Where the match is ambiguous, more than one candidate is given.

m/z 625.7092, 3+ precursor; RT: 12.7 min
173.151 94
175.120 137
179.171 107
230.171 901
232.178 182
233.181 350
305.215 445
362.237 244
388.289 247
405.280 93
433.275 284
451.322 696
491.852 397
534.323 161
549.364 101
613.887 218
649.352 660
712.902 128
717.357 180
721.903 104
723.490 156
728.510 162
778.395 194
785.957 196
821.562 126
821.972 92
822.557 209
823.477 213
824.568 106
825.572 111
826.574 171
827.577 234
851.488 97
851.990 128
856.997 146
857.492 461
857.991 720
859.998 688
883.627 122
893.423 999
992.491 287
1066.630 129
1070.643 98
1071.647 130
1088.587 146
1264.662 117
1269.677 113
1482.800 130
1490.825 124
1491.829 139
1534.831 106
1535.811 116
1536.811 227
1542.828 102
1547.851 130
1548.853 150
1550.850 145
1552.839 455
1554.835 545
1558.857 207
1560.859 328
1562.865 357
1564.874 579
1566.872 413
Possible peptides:
* (+304.21)-GATDEDVK(+304.21)K(+304.21)	secure
Modifications: a TMTpro tag on the N-terminus, a TMTpro tag on K8 and a TMTpro tag on K9
Monoisotopic mass: 1874.0931 Da
Cleavages seen: 8 of 8
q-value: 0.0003
Protein match: DnaJ homolog subfamily B member 4 (Dnajb4, Q9D832)
Protein positions: 14-22
Organism: Mus musculus
Precursor neutral mass: 1874.106 Da
Order not fixed by the main ion series: none
Explained peaks:
305.215: cleaved tag
362.237: b1
405.280: a2
433.275: b2
451.322: y1
491.852: y3²⁺
534.323: b3
549.364: y4²⁺
613.887: y5²⁺
649.352: b4
712.902: b8²⁺
778.395: b5
883.627: y2
893.423: b6
992.491: b7

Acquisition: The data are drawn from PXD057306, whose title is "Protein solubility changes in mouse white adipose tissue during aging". Species: Mus musculus. Experimental condition: run type: fraction series; material: white adipose tissue; fraction: basic pH reverse phase fraction 19. Proteins were digested with trypsin. Fragmentation by HCD; spectra measured on Q Exactive HF.